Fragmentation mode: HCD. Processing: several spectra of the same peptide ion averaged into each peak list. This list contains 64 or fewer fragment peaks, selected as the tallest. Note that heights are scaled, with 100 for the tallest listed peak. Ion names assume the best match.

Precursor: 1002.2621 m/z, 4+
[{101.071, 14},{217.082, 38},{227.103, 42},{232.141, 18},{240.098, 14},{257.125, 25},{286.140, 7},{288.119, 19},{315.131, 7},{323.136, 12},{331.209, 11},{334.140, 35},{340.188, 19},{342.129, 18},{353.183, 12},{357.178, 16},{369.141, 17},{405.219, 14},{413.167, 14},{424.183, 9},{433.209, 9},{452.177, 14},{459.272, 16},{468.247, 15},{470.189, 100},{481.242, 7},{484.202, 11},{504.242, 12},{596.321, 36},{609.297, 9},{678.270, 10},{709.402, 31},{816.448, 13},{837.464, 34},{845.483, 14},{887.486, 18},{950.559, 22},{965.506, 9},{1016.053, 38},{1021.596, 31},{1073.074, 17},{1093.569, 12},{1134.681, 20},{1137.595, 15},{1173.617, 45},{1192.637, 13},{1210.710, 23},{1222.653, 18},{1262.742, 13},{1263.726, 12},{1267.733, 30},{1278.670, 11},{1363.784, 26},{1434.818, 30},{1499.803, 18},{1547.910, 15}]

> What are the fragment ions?
101.071 immonium Q; 217.082 int(DT); 227.103 int(PE); 232.141 y2; 257.125 int(QQ); 288.119 int(ADT); 315.131 int(AEN); 331.209 y3; 340.188 int(PEI); 342.129 int(PED); 369.141 b4; 413.167 int(PEDA); 452.177 b5-H2O; 459.272 y4; 468.247 int(PEIQ); 470.189 b5; 484.202 int(PEDAA); 596.321 y5; 678.270 b7-H2O; 709.402 y6; 837.464 y7; 845.483 y16++; 950.559 y8; 1016.053 y19++; 1021.596 y9; 1073.074 y20++; 1134.681 y10; 1137.595 y21++; 1222.653 y23++; 1262.742 y11; 1263.726 y11 isotope; 1363.784 y12; 1434.818 y13; 1547.910 y14

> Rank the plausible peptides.
Q[Gln->pyro-Glu]AADTPEIQQLQQQVAENPEDAALATQLALQLHQVGR
ID confidence: 0.99

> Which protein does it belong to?
Chaperedoxin (cnoX, P77395), residues 195 to 231.

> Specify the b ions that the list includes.
b4 and b5.

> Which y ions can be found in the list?
y2, y3, y4, y5, y6, y7, y8, y9, y10, y11, y12, y13, y14, y16, y19, y20, y21 and y23.